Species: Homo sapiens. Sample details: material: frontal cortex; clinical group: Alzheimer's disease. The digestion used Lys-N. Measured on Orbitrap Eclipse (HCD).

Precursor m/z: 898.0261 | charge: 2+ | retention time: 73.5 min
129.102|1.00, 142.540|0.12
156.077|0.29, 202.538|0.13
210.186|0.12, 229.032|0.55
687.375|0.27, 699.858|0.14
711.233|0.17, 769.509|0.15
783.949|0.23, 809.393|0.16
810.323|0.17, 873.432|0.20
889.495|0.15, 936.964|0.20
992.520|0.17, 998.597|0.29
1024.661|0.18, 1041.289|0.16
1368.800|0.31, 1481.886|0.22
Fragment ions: 687.375 -> y7 | 998.597 -> y10 +VLV | 783.949 -> b15(2+)
Proposed peptide: KGQIQEIVLVGGSTRIP, probability 90%
Modified residues: none | Formula: C79H139N23O24 | Monoisotopic mass: 1794.0363 Da | Backbone bonds with an ion: 3 of 16 | Protein: Heat shock-related 70 kDa protein 2 (HSPA2, P54652) | Neutral mass: 1794.038 Da | Order not shown by the fragments: K1-I7, V8-V10, G11-R15, I16-P17